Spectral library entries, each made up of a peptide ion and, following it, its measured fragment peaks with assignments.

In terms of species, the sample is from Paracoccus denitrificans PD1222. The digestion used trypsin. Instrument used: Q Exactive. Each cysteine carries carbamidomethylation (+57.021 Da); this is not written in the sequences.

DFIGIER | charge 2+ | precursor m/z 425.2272
[
1) (69.071) 15
2) (70.030) 15
3) (70.066) 147
4) (72.082) 382
5) (74.061) 23
6) (84.082) 49
7) (86.097) 999 [immonium L/I]
8) (87.056) 58
9) (88.040) 49 [a1]
10) (97.154) 15
11) (101.072) 15
12) (102.056) 18 [immonium E]
13) (110.072) 26
14) (116.072) 15
15) (120.081) 278 [immonium F]
16) (128.107) 18
17) (129.102) 52
18) (130.065) 19
19) (136.076) 20
20) (143.118) 27 [internal-IG-CO]
21) (147.113) 21
22) (157.134) 25
23) (158.093) 20 [y1-NH3]
24) (171.113) 51 [internal-IG]
25) (173.129) 46
26) (175.087) 88
27) (175.119) 251 [y1]
28) (183.113) 23
29) (187.108) 27
30) (201.124) 49
31) (217.098) 57
32) (227.170) 16
33) (232.141) 28
34) (233.165) 46 [internal-FI-CO]
35) (235.108) 884 [a2]
36) (241.132) 16
37) (245.093) 23 [b2-H2O]
38) (261.160) 14 [internal-FI]
39) (263.103) 240 [b2]
40) (266.667) 14
41) (268.634) 15
42) (269.125) 30
43) (287.135) 27 [y2-NH3]
44) (294.180) 15 [y5^2+]
45) (303.176) 16
46) (304.162) 27 [y2]
47) (371.675) 21
48) (417.246) 53 [y3]
49) (457.239) 21 [y4-NH3]
50) (474.268) 682 [y4]
51) (532.328) 20
52) (533.328) 54
53) (587.352) 432 [y5]
54) (647.367) 21
55) (648.369) 75
56) (749.413) 30
57) (760.647) 17
58) (785.277) 17
]
Estimated confidence: firm

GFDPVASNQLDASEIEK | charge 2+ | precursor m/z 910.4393
[
1) (129.102) 75 [y1-H2O]
2) (130.087) 87 [y1-NH3]
3) (147.113) 177 [y1]
4) (169.134) 956 [internal-PV-CO]
5) (173.092) 61
6) (177.103) 445 [a2]
7) (185.092) 88 [internal-DP-CO]
8) (197.129) 639 [internal-PV]
9) (205.097) 357 [b2]
10) (213.087) 157 [internal-DP]
11) (214.155) 53
12) (230.113) 56
13) (240.134) 53
14) (258.145) 187 [y2-H2O]
15) (263.103) 101 [internal-FD]
16) (268.166) 405 [internal-PVA]
17) (276.156) 259 [y2]
18) (284.161) 91
19) (294.145) 60
20) (312.156) 241 [internal-DPV]
21) (320.124) 353 [b3]
22) (355.198) 94 [internal-PVAS]
23) (374.171) 132
24) (383.194) 152 [internal-DPVA]
25) (389.239) 191 [y3]
26) (391.161) 99
27) (417.177) 332 [b4]
28) (469.245) 58
29) (470.235) 61
30) (488.253) 112 [a5]
31) (516.245) 226 [b5]
32) (518.284) 113 [y4]
33) (532.272) 96
34) (559.291) 54 [a6]
35) (587.283) 301 [b6]
36) (597.299) 57 [internal-PVASNQ]
37) (605.315) 281 [y5]
38) (629.293) 64
39) (645.359) 62
40) (674.312) 96 [b7]
41) (676.352) 430 [y6]
42) (741.877) 55 [y14-H2O^2+]
43) (742.375) 103 [y14-NH3^2+]
44) (750.881) 496 [y14^2+]
45) (791.378) 416 [y7]
46) (825.410) 62
47) (886.507) 66
48) (904.463) 394 [y8]
49) (916.416) 54 [b9]
50) (957.537) 148
51) (958.560) 53
52) (1015.495) 112 [y9-NH3]
53) (1032.521) 201 [y9]
54) (1056.609) 86
55) (1146.564) 352 [y10]
56) (1215.580) 54
57) (1216.576) 73 [y11-NH3]
58) (1233.597) 855 [y11]
59) (1286.622) 62 [y12-H2O]
60) (1287.613) 87 [y12-NH3]
61) (1304.634) 999 [y12]
62) (1403.707) 152 [y13]
63) (1404.692) 75
64) (1500.755) 225 [y14]
]
Estimated confidence: firm

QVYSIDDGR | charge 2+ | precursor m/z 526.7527
[
1) (76.040) 36
2) (83.061) 53
3) (84.045) 100 [immonium Q-NH3]
4) (84.082) 51
5) (86.097) 258 [immonium L/I]
6) (101.072) 167 [a1]
7) (104.053) 30
8) (110.072) 31
9) (112.087) 77 [immonium R-NH3]
10) (113.071) 17
11) (129.066) 34
12) (129.102) 100
13) (133.061) 58
14) (136.076) 999 [immonium Y]
15) (155.118) 53
16) (158.093) 103 [y1-NH3]
17) (173.128) 60 [internal-SI-CO]
18) (175.119) 338 [y1]
19) (182.129) 514
20) (183.113) 382 [internal-SI-H2O]
21) (183.129) 21
22) (200.140) 549 [a2]
23) (201.125) 25 [internal-SI]
24) (210.124) 312 [b2-H2O]
25) (211.108) 63 [b2-NH3]
26) (215.114) 26 [y2-NH3]
27) (223.108) 107 [internal-YS-CO]
28) (228.135) 144 [b2]
29) (232.141) 624 [y2]
30) (233.093) 43 [internal-YS-H2O]
31) (237.124) 146
32) (245.125) 276
33) (251.103) 76 [internal-YS]
34) (262.152) 42
35) (265.118) 73
36) (272.172) 50
37) (275.080) 18
38) (292.130) 29
39) (311.173) 30
40) (346.176) 29
41) (347.168) 277 [y3]
42) (352.151) 19
43) (373.186) 46 [b3-H2O]
44) (374.172) 47 [b3-NH3]
45) (388.165) 18
46) (443.191) 77
47) (445.168) 18 [y4-NH3]
48) (461.207) 44 [b4-NH3]
49) (462.194) 266 [y4]
50) (482.237) 143
51) (491.225) 32
52) (508.254) 74
53) (509.235) 66
54) (517.748) 151 [precursor-H2O^2+]
55) (529.273) 36
56) (575.278) 214 [y5]
57) (630.325) 40
58) (662.310) 404 [y6]
59) (688.328) 33 [b6-H2O]
60) (743.404) 45
61) (803.359) 33 [b7-H2O]
62) (807.364) 39 [y7-H2O]
63) (825.374) 657 [y7]
64) (924.444) 36 [y8]
]
Estimated confidence: firm